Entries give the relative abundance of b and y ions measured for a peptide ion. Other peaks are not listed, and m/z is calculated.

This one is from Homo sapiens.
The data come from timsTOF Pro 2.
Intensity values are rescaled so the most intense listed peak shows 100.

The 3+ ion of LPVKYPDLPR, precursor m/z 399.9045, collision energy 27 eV
272.172 (76.1) y2
385.256 (84.5) y3
500.283 (56.3) y4
597.336 (100.0) y5
760.399 (29.6) y6
888.494 (33.8) y7
987.562 (15.5) y8

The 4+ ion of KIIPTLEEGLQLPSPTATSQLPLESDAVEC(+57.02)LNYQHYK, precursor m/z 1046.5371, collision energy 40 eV
452.323 (100.0) b4
666.455 (36.6) b6
795.497 (14.6) b7
1222.704 (26.8) b11
1233.584 (36.6) y21++
1284.108 (12.2) y22++
1332.634 (12.2) y23++
1335.788 (68.3) b12
1424.677 (72.0) y25++
1519.873 (32.9) b14

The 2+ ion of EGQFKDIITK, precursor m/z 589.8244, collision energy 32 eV
248.160 (81.4) y2
315.130 (49.6) b3
361.245 (38.0) y3
462.198 (49.6) b4
474.329 (100.0) y4
589.356 (83.0) y5
590.293 (58.2) b5
705.320 (48.8) b6
717.451 (64.4) y6
818.404 (59.7) b7
864.519 (69.8) y7
931.488 (40.3) b8
992.578 (41.1) y8
1032.536 (20.9) b9
1049.599 (8.5) y9

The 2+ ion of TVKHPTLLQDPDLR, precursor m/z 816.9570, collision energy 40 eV
288.203 (100.0) y2
329.218 (39.2) b3
466.277 (35.0) b4
500.283 (63.3) y4
563.330 (22.5) b5
615.310 (10.0) y5
664.378 (46.7) b6
743.368 (36.7) y6
777.462 (30.0) b7
856.452 (68.3) y7
890.546 (30.8) b8
1070.584 (19.2) y9
1133.631 (43.3) b10
1167.637 (84.2) y10
1304.696 (17.5) y11
1345.711 (22.5) b12

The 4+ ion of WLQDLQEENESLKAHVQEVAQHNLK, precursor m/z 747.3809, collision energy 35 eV
300.171 (10.2) b2
374.240 (29.6) y3
405.235 (85.2) y7++
428.229 (10.2) b3
469.756 (56.5) y8++
511.299 (13.9) y4
533.786 (100.0) y9++
543.256 (27.8) b4
583.320 (38.0) y10++
639.357 (25.0) y5
651.849 (42.6) y11++
687.368 (19.4) y12++
710.394 (66.7) y6
751.415 (20.4) y13++
784.399 (9.3) b6
807.957 (22.2) y14++
809.463 (33.3) y7
851.473 (41.7) y15++
911.442 (30.6) b15++
915.995 (49.1) y16++
938.505 (9.3) y8
973.016 (49.1) y17++
1025.005 (32.4) b17++
1037.537 (19.4) y18++
1066.564 (46.3) y9
1102.059 (50.0) y19++
1165.632 (9.3) y10
1166.088 (9.3) y20++
1222.630 (67.6) y21++
1501.823 (13.0) y13

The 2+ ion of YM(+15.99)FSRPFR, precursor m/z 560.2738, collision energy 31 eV
175.119 (100.0) y1
311.106 (22.8) b2
419.240 (26.7) y3
662.373 (46.5) y5
701.308 (49.5) b5
809.442 (44.6) y6

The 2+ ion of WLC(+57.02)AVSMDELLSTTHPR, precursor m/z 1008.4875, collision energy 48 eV
272.172 (100.0) y2
300.171 (30.5) b2
409.231 (65.2) y3
460.201 (62.7) b3
510.278 (17.8) y4
531.238 (8.5) b4
611.326 (28.8) y5
630.307 (43.2) b5
698.358 (19.5) y6
811.442 (43.2) y7
1053.569 (8.5) y9
1168.596 (8.5) y10
1205.533 (8.5) b10
1299.636 (21.2) y11
1318.617 (8.5) b11
1386.668 (20.3) y12
1485.737 (9.3) y13
1556.774 (9.3) y14

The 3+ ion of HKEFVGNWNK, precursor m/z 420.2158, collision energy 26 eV
261.156 (33.5) y2
266.161 (55.3) b2
321.174 (14.1) b5++
359.188 (38.2) y6++
395.204 (30.0) b3
447.235 (14.1) y3
497.243 (6.5) y8++
542.272 (13.5) b4
561.278 (17.1) y4
561.291 (20.6) y9++
618.299 (100.0) y5
641.341 (20.0) b5
698.362 (5.9) b6
717.368 (39.4) y6
812.405 (25.3) b7

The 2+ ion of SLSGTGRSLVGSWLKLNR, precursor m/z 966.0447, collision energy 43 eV
503.246 (91.4) b6
530.341 (100.0) y4
746.379 (37.9) b8
859.463 (36.2) b9
916.536 (72.4) y7
958.532 (68.9) b10
973.558 (60.4) y8
1015.553 (55.2) b11
1072.626 (87.9) y9
1401.749 (53.5) b14

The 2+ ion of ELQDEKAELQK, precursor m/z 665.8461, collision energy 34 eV
388.255 (35.8) y3
486.219 (29.6) b4
517.298 (12.3) y4
588.335 (65.4) y5
615.262 (12.3) b5
716.430 (71.6) y6
743.357 (45.7) b6
814.394 (100.0) b7
845.473 (13.6) y7
943.437 (12.3) b8
1088.558 (14.8) y9
1184.579 (12.3) b10

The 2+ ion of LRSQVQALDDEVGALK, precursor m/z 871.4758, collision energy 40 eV
331.234 (76.4) y3
388.255 (18.2) y4
783.447 (20.0) b7
896.531 (100.0) b8
1011.558 (78.2) b9
1126.585 (21.8) b10
1595.839 (96.4) b15

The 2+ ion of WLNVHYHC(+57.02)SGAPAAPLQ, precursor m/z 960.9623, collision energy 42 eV
357.213 (45.8) y3
428.250 (78.0) y4
596.340 (91.5) y6
1325.584 (100.0) b11
1564.711 (39.0) b14

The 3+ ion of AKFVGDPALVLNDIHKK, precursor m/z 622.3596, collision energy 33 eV
347.208 (73.0) b3
377.714 (42.8) y6++
434.256 (79.3) y7++
525.351 (15.9) y4
575.851 (84.1) y10++
618.325 (100.0) b6
624.377 (84.1) y11++
754.421 (22.2) y6
786.414 (15.9) b8
867.505 (15.9) y7
899.499 (93.7) b9
966.573 (98.4) y8